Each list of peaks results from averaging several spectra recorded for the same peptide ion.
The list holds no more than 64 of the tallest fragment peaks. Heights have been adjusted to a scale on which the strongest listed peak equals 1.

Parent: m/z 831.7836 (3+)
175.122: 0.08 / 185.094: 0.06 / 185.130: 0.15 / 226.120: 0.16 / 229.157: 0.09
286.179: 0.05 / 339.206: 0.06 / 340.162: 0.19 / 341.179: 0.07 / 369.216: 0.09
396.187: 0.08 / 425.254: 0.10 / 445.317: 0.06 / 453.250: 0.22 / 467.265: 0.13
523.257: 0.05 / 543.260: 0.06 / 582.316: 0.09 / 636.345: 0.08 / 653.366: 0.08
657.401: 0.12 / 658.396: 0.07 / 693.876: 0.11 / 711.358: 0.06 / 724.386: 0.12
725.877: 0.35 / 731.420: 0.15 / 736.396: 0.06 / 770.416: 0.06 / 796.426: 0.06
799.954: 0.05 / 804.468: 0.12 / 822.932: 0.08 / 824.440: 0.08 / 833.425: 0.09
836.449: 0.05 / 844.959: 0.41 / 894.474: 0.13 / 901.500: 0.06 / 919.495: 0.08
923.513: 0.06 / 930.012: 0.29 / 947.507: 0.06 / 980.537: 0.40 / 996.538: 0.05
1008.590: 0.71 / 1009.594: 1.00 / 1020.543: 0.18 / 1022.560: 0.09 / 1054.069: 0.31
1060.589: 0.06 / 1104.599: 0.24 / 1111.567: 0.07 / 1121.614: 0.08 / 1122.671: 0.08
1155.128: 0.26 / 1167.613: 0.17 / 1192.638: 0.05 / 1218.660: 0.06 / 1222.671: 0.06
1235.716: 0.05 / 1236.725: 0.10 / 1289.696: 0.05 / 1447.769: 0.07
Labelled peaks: 844.959 y14 2+, 980.537 y17 2+, 1054.069 y18 2+, 930.012 y16 2+, 1155.128 y20 2+, 1104.599 y19 2+, 453.250 y8-H2O 2+, 185.130 b2, 582.316 y5, 369.216 b4-H2O, 824.440 y7, 175.122 y1, 923.513 y8, 711.358 y6, 770.416 y20 3+, 901.500 y15 2+, 736.396 b13 2+, 796.426 y13 2+, 286.179 b3, 836.449 y14-NH3 2+
Peptide candidates:
* ALTTFTGLPHRFEVVLEHNGVR, probability 99%
Modifications: none
Theoretical neutral mass: 2492.3288 Da
Share of listed intensity explained: 35%
Bonds covered: 14 of 21
Protein's organism: Escherichia coli
Order not fixed by the main ion series: A1-L2, H10-E13, H18-V21

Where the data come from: Sample from Escherichia coli. The fragments were produced by HCD.